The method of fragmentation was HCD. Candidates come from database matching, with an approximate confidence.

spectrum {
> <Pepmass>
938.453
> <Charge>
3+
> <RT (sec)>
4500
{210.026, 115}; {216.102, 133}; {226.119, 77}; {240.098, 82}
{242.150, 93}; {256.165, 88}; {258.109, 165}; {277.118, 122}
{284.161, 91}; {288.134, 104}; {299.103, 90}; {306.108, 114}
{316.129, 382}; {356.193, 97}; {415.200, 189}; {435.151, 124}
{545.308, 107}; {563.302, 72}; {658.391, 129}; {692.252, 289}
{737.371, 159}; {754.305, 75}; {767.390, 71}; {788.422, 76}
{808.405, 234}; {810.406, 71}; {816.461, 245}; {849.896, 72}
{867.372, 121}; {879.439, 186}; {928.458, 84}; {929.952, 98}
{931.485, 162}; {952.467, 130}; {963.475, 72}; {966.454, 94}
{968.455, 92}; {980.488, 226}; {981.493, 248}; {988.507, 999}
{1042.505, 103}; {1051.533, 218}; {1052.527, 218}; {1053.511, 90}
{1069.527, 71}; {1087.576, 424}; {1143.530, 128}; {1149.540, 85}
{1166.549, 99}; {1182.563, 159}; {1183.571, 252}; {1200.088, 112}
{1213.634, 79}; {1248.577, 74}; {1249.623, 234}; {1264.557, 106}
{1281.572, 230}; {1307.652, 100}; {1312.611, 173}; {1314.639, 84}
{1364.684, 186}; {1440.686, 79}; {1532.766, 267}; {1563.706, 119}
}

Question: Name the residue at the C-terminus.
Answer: R, that is, arginine.

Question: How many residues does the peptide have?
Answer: It contains 26 residues.

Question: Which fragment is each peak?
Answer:
226.12 → internal PAG
242.15 → internal LQ
288.13 → a2
316.13 → b2
415.20 → b3
545.31 → y4
658.39 → y5
816.46 → y7
931.49 → y8
988.51 → y9
1042.51 → y20²⁺
1087.58 → y10
1143.53 → y22²⁺
1166.55 → b10
1200.09 → y23²⁺
1249.62 → y24²⁺
1281.57 → b11
1307.65 → y12
1364.68 → y13
1532.77 → y15
1563.71 → b15

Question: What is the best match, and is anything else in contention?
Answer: WEVISDEHGIDPAGGYVGDSALQLER
Estimated probability: 99%

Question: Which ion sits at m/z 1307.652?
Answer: For m/z 1307.652, the assignment is y12: the last 12 residues (GYVGDSALQLER), charge 1+.

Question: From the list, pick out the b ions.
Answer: b2, b3, b10, b11 and b15.

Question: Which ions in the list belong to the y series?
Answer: y4, y5, y7, y8, y9, y10, y12, y13, y15, y20, y22, y23 and y24.

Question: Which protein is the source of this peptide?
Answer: Tubulin beta-6 chain (TUBB6, Q9BUF5), residues 21 to 46.